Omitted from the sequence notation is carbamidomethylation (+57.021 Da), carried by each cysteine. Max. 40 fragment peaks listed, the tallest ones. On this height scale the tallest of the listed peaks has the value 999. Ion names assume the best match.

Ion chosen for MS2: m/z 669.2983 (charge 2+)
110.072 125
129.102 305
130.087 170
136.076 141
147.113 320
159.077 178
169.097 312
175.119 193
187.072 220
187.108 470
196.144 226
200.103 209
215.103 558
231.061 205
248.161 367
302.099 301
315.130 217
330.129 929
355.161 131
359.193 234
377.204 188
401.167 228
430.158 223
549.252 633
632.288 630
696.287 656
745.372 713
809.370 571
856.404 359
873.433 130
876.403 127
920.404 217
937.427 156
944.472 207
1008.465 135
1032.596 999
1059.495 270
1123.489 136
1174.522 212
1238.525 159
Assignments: {"y1+": 147.11, "y2+": 248.16, "y3+": 377.20, "y5+": 549.25, "y6+": 696.29, "y7+": 809.37, "y8+": 937.43, "y9+": 1008.47, "y10+": 1123.49, "y11+": 1238.53, "b2+": 215.10, "b3+": 330.13, "b4+": 401.17, "y1-H2O+": 129.10, "y1-NH3+": 130.09, "y3-H2O+": 359.19, "y6-CH4SO+": 632.29, "y7-CH4SO+": 745.37, "y8-CH4SO+": 873.43, "y8-NH3+": 920.40, "y9-CH4SO+": 944.47, "y10-CH4SO+": 1059.50, "y11-CH4SO+": 1174.52, "a2+": 187.11, "internal-DA-CO": 159.08, "internal-DA": 187.07, "internal-AQ": 200.10, "internal-DD": 231.06, "internal-DDA": 302.10, "internal-DAQ": 315.13, "internal-DDAQ": 430.16}
Putative IDs:
1. VDDAQIM[Oxidation]GDETK | firm
PTMs: oxidation on M7
Calculated monoisotopic mass: 1336.5817 Da
Matched intensity: 80%
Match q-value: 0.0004
Order taken from the database: G8-D9

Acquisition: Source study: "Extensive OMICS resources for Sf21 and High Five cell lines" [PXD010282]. Species listed for the study: Spodoptera frugiperda and Trichoplusia ni. Sample conditions: strain: Sf21; material: cells; extract: tryptic peptides, high pH reversed-phase prefractionated; method: MaxQuant Andromeda peak list, HCD FTMS. Protease used: trypsin. Fragment m/z values are singly charged equivalents where a charge could be assigned, and as recorded otherwise.